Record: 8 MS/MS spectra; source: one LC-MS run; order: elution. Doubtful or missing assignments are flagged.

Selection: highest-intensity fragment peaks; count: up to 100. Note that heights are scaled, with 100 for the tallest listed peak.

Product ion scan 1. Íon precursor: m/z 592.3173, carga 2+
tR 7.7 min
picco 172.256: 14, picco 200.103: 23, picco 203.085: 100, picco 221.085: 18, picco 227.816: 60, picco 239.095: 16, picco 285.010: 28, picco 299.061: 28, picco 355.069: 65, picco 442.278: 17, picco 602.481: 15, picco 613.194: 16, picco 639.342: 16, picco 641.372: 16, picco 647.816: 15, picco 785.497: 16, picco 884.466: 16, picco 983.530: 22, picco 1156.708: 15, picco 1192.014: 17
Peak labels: 442.278 -> y4 | 641.372 -> y6 | 884.466 -> y8 | 983.530 -> y9 | 200.103 -> b2
Best match: AQVQDQAPAVR as its M+1 isotope
Confidence in the match: fairly high
Lower-ranked matches: none
Calculated monoisotopic mass: 1181.6153 Da
Bonds covered: 4 of 10
Neutral mass: 1182.620 Da (M+1 peak)

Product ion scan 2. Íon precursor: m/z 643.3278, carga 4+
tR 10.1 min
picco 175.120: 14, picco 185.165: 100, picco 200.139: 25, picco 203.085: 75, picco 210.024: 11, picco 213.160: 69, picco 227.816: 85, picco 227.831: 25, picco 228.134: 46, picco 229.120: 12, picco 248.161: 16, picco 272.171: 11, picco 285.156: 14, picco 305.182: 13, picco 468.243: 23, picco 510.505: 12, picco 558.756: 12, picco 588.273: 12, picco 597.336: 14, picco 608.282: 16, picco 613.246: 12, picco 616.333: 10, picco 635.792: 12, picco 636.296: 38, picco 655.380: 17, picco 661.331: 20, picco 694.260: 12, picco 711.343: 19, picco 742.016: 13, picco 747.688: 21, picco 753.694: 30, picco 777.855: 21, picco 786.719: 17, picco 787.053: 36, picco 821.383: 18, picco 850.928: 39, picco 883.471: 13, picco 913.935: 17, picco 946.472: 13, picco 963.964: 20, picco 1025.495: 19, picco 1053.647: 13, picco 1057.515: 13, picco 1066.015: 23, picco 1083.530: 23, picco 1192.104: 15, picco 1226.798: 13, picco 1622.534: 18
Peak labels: 248.161 -> y2 | 305.182 -> y3 | 468.243 -> y4 | 1083.530 -> y10 | 963.964 -> y18++ | 1066.015 -> y20++ | 753.694 -> y21+++ | 786.719 -> y22+++ | 213.160 -> b2 | 185.165 -> a2 | 285.156 -> int VQG | 787.053 -> y22+++ isotope
Best match: VLVQGFTGKN(+0.98)GTFHSEQSIAYGTK
Confidence in the match: medium
Lower-ranked matches: none
Neutral mass: 2569.282 Da

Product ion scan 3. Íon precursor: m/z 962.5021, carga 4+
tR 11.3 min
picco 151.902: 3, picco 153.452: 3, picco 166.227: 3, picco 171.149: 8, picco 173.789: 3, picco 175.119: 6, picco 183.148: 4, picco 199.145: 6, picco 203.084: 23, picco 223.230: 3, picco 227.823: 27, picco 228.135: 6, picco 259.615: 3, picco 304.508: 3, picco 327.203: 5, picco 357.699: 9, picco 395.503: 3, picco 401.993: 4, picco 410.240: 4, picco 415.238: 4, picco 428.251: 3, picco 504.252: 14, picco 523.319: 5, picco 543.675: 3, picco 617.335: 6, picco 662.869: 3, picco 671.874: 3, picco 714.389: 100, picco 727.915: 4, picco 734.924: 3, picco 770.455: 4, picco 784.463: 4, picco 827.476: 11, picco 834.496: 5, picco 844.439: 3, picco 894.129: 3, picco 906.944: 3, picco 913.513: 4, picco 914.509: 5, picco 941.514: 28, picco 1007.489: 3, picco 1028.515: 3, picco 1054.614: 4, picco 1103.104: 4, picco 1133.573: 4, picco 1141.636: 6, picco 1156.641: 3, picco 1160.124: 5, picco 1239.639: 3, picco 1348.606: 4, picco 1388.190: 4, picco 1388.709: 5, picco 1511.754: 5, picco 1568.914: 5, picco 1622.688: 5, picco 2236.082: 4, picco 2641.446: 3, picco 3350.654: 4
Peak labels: 175.119 -> y1 | 504.252 -> y4 | 617.335 -> y5 | 714.389 -> y6 | 357.699 -> y6++ | 827.476 -> y7 | 941.514 -> y8 | 1054.614 -> y9 | 1141.636 -> y10 | 199.145 -> b2 | 327.203 -> b3 | 428.251 -> b4 | 913.513 -> b8 | 1028.515 -> b9 | 1156.641 -> b10 | 671.874 -> b12++ | 1568.914 -> b14 | 834.496 -> b15++ | 1103.104 -> b20++ | 1160.124 -> b21++ | 1007.489 -> b28+++ | 1239.639 -> y11-NH3 | 1511.754 -> y14-NH3 | 410.240 -> b4-H2O | 523.319 -> b5-H2O | 662.869 -> b12-H2O++ | 1388.190 -> b26-H2O++ | 171.149 -> a2 | 228.135 -> int VQ
Best match: VVQTLKEDN(+0.98)KSVILVTGYTDNTGNDSINIPLSQNR
Confidence in the match: low
Lower-ranked matches: VVQTLKEDNKSVILVTGYTDNTGNDSINIPLSQNR as its M+1 isotope (very low); VVQTLKEDNKSVILVTGYTDN(+0.98)TGNDSINIPLSQNR (very low)
Neutral mass: 3845.979 Da

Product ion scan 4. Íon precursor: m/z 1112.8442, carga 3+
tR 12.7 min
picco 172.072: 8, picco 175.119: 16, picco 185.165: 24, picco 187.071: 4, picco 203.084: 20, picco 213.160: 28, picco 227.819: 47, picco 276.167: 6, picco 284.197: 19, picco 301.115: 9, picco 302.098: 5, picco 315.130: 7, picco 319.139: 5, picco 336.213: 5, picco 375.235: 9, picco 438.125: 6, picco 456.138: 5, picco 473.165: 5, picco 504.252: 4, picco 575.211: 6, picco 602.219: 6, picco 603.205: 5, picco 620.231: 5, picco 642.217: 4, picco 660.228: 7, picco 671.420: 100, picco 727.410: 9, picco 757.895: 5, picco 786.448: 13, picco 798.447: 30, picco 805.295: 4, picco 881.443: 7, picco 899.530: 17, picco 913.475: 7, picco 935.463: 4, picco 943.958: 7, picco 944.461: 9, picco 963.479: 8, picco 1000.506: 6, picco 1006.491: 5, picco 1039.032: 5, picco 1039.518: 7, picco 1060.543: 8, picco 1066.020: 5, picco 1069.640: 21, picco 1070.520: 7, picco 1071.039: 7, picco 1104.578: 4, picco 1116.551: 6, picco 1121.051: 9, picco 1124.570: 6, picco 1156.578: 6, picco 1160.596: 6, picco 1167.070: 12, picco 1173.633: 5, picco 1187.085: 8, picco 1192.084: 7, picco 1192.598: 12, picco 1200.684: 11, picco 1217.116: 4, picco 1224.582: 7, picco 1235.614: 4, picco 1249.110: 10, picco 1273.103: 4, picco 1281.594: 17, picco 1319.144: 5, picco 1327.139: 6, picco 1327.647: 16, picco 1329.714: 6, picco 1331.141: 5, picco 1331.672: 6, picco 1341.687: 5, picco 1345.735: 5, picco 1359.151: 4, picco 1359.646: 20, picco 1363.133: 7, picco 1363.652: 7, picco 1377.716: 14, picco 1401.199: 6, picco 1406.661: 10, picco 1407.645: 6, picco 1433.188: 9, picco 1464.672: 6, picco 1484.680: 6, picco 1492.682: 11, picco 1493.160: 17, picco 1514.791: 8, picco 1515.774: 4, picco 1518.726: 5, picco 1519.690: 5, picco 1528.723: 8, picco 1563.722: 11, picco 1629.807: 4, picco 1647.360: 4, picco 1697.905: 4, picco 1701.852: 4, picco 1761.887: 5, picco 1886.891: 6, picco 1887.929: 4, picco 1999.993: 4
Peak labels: 175.119 -> y1 | 276.167 -> y2 | 375.235 -> y3 | 671.420 -> y6 | 336.213 -> y6++ | 786.448 -> y7 | 899.530 -> y8 | 1069.640 -> y10 | 1200.684 -> y11 | 1329.714 -> y12 | 1761.887 -> y16 | 881.443 -> y16++ | 1070.520 -> y19++ | 1121.051 -> y20++ | 1156.578 -> y21++ | 1192.084 -> y22++ | 1249.110 -> y23++ | 1359.151 -> y25++ | 172.072 -> b2 | 301.115 -> b3 | 473.165 -> b5 | 620.231 -> b6 | 1124.570 -> y21-CH4SO++ | 1217.116 -> y23-CH4SO++ | 456.138 -> b5-NH3 | 602.219 -> b6-H2O | 603.205 -> b6-NH3 | 660.228 -> b7-NH3 | 284.197 -> int GIL | 302.098 -> int EGN(+0.98)
Best match: NGEGN(+0.98)FGYNAATSQYGDM(+15.99)LEMGILDPAKVTR
Confidence in the match: medium
Lower-ranked matches: N(+0.98)GEGNFGYNAATSQYGDM(+15.99)LEMGILDPAKVTR (very low)
Positional isomers that this scan does not fully resolve.
Neutral mass: 3335.511 Da

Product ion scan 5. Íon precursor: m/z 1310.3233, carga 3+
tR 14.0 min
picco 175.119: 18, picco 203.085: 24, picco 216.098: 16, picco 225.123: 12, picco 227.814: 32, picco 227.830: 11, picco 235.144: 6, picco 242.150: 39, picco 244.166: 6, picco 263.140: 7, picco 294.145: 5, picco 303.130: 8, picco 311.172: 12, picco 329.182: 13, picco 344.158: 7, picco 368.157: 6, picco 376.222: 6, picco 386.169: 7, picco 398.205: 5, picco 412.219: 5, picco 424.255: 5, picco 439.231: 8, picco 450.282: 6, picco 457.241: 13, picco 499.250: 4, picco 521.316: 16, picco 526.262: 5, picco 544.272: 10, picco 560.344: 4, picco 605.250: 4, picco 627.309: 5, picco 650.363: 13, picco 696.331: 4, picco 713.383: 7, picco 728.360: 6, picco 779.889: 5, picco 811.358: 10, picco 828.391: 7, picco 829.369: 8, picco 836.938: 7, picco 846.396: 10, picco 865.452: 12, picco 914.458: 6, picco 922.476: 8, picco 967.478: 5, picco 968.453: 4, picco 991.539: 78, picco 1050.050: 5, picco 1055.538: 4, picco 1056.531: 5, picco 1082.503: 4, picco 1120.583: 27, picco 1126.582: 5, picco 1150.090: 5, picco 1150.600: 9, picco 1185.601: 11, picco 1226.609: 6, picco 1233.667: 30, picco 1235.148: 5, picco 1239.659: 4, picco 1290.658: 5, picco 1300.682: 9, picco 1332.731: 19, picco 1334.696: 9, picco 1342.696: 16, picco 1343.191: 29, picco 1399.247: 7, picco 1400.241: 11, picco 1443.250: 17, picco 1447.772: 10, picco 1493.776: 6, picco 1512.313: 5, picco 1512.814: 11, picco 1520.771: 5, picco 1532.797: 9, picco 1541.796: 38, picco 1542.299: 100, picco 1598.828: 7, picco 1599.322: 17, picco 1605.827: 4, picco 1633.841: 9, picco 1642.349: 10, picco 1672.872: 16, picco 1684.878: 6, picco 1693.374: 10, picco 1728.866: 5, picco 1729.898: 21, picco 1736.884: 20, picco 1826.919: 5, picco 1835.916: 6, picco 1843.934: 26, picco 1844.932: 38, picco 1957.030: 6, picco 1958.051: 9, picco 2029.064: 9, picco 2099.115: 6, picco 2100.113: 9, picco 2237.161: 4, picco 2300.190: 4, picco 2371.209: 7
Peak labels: 175.119 -> y1 | 450.282 -> y3 | 521.316 -> y4 | 650.363 -> y5 | 991.539 -> y8 | 1120.583 -> y9 | 1233.667 -> y10 | 1332.731 -> y11 | 1447.772 -> y12 | 1672.872 -> y14 | 836.938 -> y14++ | 1729.898 -> y15 | 865.452 -> y15++ | 1843.934 -> y16 | 922.476 -> y16++ | 1957.030 -> y17 | 2099.115 -> y19 | 1050.050 -> y19++ | 1150.090 -> y21++ | 1185.601 -> y22++ | 1235.148 -> y23++ | 1343.191 -> y25++ | 1443.250 -> y27++ | 1493.776 -> y28++ | 1542.299 -> y29++ | 1599.322 -> y30++ | 1693.374 -> y32++ | 1736.884 -> y33++ | 242.150 -> b2 | 329.182 -> b3 | 457.241 -> b4 | 544.272 -> b5 | 846.396 -> b8 | 779.889 -> y13-NH3++ | 1826.919 -> y16-NH3 | 1290.658 -> y24-H2O++ | 1633.841 -> y31-H2O++ | 1835.916 -> y35-NH3++ | 225.123 -> b2-NH3 | 311.172 -> b3-H2O | 439.231 -> b4-H2O | 526.262 -> b5-H2O | 627.309 -> b6-H2O | 828.391 -> b8-H2O | 829.369 -> b8-NH3 | 1226.609 -> b12-H2O | 216.098 -> int QS | 303.130 -> int SQS | 344.158 -> int QSQ | 1150.600 -> y21++ isotope | 1844.932 -> y16 isotope | 2100.113 -> y19 isotope
Best match: IQSQSTSNPTSISQ(+0.98)VAAEAALNGPQDVLEPMIEAFKR
Confidence in the match: medium
Lower-ranked matches: IQSQSTSNPTSISQVAAEAALNGPQDVLEPMIEAFKR as its M+1 isotope (very low)
A deamidated peptide is hard to tell from a heavier isotope of the unmodified one.
Neutral mass: 3927.948 Da

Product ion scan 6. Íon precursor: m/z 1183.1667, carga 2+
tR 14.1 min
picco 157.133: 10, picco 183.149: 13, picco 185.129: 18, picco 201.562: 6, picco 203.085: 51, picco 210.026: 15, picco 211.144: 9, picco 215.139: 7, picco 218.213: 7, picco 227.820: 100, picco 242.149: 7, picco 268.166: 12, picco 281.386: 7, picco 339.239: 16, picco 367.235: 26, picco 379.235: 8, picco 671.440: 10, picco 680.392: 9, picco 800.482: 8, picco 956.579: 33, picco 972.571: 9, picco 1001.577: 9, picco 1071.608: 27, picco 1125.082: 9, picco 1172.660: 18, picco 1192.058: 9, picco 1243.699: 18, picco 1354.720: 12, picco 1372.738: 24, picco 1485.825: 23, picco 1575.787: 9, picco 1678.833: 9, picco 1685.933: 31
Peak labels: 671.440 -> y6 | 800.482 -> y7 | 956.579 -> y9 | 1071.608 -> y10 | 1172.660 -> y11 | 1243.699 -> y12 | 1372.738 -> y13 | 1485.825 -> y14 | 1685.933 -> y16 | 185.129 -> b2 | 680.392 -> b7 | 1354.720 -> y13-H2O | 157.133 -> a2 | 183.149 -> int PL-CO | 211.144 -> int PL | 268.166 -> int PLG | 367.235 -> int PLGV
Best match: ALEPLGVSLIEATN(+0.98)GVEALNIIK
Confidence in the match: fairly high
Lower-ranked matches: none
Calculated monoisotopic mass: 2364.3152 Da
Bonds covered: 10 of 22
Neutral mass: 2364.319 Da

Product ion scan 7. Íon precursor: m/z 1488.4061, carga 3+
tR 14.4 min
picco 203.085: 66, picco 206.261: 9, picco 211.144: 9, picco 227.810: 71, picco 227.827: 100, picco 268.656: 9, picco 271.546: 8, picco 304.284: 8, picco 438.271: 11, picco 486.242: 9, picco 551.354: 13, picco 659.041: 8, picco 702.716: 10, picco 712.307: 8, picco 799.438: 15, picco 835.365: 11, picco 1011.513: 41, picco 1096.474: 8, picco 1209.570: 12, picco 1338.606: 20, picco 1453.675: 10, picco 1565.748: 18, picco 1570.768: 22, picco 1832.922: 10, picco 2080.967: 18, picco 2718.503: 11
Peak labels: 799.438 -> y7 | 1011.513 -> y9 | 1570.768 -> y15 | 1832.922 -> y17 | 835.365 -> b7 | 1096.474 -> b9 | 1209.570 -> b10 | 1338.606 -> b11 | 1565.748 -> b13 | 438.271 -> int PLVQ | 551.354 -> int PLVQI
Best match: RFNNSSEFNIENIQGDTLPLVQIVYGSGNMLPDAYLAYAK as its M+1 isotope
Confidence in the match: very low
Lower-ranked matches: RFNNSSEFNIENIQ(+0.98)GDTLPLVQIVYGSGNMLPDAYLAYAK (very low)
A deamidated peptide is hard to tell from a heavier isotope of the unmodified one.
Neutral mass: 4462.196 Da (M+1 peak)

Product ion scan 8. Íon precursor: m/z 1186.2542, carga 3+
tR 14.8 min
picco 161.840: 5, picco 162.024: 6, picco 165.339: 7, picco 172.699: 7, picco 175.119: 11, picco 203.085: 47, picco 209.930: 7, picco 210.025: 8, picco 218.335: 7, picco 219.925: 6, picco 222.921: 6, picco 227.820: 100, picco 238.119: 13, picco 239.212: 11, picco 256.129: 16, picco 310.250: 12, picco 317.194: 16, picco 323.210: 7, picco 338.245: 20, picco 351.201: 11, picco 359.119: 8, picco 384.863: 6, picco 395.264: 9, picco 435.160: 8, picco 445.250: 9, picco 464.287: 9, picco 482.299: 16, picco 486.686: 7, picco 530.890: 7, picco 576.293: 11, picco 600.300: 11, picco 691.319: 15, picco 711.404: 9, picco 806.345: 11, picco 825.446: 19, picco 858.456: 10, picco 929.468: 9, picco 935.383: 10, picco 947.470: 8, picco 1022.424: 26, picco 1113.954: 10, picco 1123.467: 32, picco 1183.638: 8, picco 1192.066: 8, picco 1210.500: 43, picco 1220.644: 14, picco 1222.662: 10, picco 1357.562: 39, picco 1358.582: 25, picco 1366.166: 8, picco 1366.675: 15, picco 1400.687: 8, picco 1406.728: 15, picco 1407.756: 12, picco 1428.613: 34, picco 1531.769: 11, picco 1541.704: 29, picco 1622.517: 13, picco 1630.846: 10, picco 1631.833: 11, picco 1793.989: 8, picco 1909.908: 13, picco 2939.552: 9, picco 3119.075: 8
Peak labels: 175.119 -> y1 | 317.194 -> y3 | 445.250 -> y5 | 576.293 -> y6 | 691.319 -> y7 | 806.345 -> y8 | 935.383 -> y9 | 1022.424 -> y10 | 1123.467 -> y11 | 1210.500 -> y12 | 1357.562 -> y13 | 1428.613 -> y14 | 1541.704 -> y15 | 600.300 -> b6 | 947.470 -> b9 | 1531.769 -> b14 | 1630.846 -> b15 | 929.468 -> b9-H2O | 1400.687 -> b13-H2O | 359.119 -> int DEN
Best match: ALEGTQFSILDENLVGP(+15.99)TILAFSTSEDDMGAAAR as its M+1 isotope
Confidence in the match: medium
Lower-ranked matches: none
Neutral mass: 3555.741 Da (M+1 peak)

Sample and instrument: Digestion of the proteins employed trypsin. These spectra were measured on Orbitrap Exploris 240.